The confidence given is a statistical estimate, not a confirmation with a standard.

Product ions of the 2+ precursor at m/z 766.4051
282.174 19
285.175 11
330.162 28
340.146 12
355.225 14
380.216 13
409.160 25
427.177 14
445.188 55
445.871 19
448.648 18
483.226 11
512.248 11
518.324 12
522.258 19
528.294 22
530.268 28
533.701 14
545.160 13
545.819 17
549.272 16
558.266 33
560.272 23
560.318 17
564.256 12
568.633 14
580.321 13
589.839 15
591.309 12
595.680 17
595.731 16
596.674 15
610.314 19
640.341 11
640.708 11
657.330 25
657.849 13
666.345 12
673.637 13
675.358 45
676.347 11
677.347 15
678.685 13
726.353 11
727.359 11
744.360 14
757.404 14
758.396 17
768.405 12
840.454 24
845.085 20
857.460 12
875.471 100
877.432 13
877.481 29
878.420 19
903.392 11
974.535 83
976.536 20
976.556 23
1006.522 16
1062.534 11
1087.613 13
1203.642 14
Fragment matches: 528.294 = y4, 675.358 = y5, 875.471 = y7, 974.535 = y8, 1087.613 = y9, 666.345 = y11²⁺, 330.162 = b3, 445.188 = b4, 558.266 = b5, 657.330 = b6, 744.360 = b7, 857.460 = b8, 657.849 = y11-NH3²⁺, 427.177 = b4-H2O, 726.353 = b7-H2O, 757.404 = parent-H2O²⁺
Call: SLEDLVSLFMIHK
Confidence: 0.99
Mods: none
Chemical formula: C70H114N16O20S
Precursor error: -10.4 ppm
Backbone bonds with an ion: 8 of 12
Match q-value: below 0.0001
Residues whose order the peaks leave open: S1-L2, M10-K13

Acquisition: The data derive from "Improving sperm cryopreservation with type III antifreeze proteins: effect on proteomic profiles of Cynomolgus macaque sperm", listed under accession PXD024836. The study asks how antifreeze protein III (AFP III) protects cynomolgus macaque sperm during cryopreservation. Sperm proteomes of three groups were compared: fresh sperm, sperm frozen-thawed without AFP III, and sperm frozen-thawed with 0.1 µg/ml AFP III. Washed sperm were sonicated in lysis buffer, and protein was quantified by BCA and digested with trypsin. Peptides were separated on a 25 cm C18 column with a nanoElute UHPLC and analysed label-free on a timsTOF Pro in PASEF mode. Recorded for this sample: organism: Macaca fascicularis; material: sperm. Cleaved with trypsin. The instrument in this experiment was timsTOF Pro.